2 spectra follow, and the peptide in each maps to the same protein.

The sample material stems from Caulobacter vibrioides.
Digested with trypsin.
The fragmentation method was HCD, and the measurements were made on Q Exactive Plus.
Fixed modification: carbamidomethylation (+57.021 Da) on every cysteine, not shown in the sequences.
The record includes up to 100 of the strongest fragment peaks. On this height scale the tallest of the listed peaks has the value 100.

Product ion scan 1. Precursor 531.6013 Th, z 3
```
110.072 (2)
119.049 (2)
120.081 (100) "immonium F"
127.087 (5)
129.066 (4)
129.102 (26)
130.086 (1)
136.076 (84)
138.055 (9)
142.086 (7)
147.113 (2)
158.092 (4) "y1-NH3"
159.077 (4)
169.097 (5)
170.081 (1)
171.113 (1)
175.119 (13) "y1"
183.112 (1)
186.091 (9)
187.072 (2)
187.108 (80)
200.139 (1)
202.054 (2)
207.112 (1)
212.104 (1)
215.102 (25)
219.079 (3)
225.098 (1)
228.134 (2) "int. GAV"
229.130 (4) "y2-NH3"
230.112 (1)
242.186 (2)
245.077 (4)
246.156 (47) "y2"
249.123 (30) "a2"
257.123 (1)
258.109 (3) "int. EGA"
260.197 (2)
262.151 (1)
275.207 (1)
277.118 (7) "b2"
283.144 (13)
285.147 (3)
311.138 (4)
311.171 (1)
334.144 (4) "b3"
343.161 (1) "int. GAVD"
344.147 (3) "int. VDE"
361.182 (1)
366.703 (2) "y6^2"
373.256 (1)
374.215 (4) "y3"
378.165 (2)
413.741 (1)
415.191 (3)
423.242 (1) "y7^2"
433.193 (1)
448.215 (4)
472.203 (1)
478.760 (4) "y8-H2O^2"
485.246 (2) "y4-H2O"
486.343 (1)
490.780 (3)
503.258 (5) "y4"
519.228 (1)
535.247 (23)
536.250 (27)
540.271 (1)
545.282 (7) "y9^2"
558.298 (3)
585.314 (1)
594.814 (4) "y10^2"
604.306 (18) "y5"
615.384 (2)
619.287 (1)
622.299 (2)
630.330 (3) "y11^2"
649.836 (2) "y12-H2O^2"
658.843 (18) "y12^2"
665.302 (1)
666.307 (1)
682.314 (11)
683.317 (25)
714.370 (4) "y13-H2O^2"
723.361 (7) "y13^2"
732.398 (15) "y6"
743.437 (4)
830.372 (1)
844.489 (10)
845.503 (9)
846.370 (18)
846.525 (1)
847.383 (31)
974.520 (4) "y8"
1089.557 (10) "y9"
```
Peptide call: FEGAVDELKTEQAR - firm, 99%
Probably co-isolated: DVYFSSDAR [z=2] - b2 215.102, y3 361.182, b3 378.165, y4 448.215, y5 535.247, y6 682.314

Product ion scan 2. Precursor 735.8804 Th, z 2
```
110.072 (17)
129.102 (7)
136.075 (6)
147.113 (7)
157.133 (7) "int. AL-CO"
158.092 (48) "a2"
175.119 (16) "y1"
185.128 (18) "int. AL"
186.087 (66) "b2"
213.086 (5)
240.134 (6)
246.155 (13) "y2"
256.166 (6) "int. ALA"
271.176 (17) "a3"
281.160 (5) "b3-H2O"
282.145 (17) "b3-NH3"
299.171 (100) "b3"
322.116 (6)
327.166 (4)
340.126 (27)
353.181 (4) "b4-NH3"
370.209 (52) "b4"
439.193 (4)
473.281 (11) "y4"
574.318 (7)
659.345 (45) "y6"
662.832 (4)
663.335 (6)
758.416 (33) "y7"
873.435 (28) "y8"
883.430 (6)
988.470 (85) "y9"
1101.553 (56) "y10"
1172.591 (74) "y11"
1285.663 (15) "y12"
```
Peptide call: NALAIDDVGEQVAR - firm, 99%

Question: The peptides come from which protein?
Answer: Localization factor PodJL (podJ, B8GXA0).

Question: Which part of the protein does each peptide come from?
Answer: FEGAVDELKTEQAR (136-149), NALAIDDVGEQVAR (404-417).

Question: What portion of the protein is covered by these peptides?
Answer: Coverage: 28 of 974 residues, 3%.